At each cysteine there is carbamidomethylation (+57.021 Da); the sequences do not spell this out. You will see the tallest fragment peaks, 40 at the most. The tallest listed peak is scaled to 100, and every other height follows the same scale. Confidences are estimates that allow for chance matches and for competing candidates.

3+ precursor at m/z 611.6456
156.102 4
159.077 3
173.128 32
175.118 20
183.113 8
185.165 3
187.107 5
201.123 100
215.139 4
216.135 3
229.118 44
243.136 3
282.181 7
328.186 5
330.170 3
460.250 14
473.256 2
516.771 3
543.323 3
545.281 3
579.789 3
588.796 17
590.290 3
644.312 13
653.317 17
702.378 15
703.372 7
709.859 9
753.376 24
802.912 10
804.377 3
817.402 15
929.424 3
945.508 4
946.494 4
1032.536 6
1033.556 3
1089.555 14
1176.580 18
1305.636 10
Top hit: DLVSIESGSKDIEGLDR (confidence 99%)
Chemical formula: C76H129N21O31; Calculated monoisotopic mass: 1831.9163 Da; Error: -0.7 ppm; Explained intensity: 82%; Cleavages seen: 12 of 16; From protein: Carboxypeptidase G2 (CPDG2) (Rmet_0024, Q1LSG6); Location: 59-75; Precursor neutral mass: 1831.915 Da
Peak assignments: 175.118 is y1; 460.250 is y4; 702.378 is y6; 817.402 is y7; 945.508 is y8; 473.256 is y8++; 1032.536 is y9; 516.771 is y9++; 1089.555 is y10; 545.281 is y10++; 1176.580 is y11; 588.796 is y11++; 1305.636 is y12; 653.317 is y12++; 709.859 is y13++; 753.376 is y14++; 802.912 is y15++; 229.118 is b2; 328.186 is b3; 579.789 is y11-H2O++; 644.312 is y12-H2O++; 201.123 is a2; 187.107 is VS internal; 215.139 is IE-CO internal; 216.135 is SK internal; 243.136 is IE internal

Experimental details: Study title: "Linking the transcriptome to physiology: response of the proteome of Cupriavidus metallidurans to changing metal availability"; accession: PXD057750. Species: Cupriavidus metallidurans CH34. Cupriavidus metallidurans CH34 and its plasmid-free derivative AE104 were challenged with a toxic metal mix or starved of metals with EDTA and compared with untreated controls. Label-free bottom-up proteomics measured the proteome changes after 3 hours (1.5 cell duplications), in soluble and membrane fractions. Digestion protease: trypsin. Recorded with HCD fragmentation (instrument: Orbitrap Exploris 480).